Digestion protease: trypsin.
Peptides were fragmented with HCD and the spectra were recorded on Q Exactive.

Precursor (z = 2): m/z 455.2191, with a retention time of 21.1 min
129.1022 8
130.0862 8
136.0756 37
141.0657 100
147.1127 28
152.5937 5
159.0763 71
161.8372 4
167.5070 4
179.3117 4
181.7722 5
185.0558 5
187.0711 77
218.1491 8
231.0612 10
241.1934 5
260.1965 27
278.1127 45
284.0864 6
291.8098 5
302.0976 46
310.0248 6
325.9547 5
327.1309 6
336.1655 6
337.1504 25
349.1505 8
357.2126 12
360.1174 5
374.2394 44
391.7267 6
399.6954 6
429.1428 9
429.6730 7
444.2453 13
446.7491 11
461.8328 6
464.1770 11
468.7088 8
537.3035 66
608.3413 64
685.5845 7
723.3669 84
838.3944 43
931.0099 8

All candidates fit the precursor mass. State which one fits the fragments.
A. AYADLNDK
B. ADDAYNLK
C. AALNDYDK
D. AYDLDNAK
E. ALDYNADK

ADDAYNLK (B). Per candidate, the matched b and y ions number 2 for A, 9 for B, 2 for C, 3 for D and 2 for E.

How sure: 0.99
What each peak is: y1 +K = 147.1127, y2 +L = 260.1965, y3 +N = 374.2394, y4 +Y = 537.3035, y5 +A = 608.3413, y6 +D = 723.3669, y7 +D = 838.3944, b2 +AD = 187.0711, b3 +D = 302.0976, y1-H2O = 129.1022, y1-NH3 = 130.0862, y3-NH3 = 357.2126, b3-H2O = 284.0864, a2 = 159.0763, int DD = 231.0612, int YN = 278.1127, int AYN = 349.1505, int DAYN = 464.1770, immonium Y = 136.0756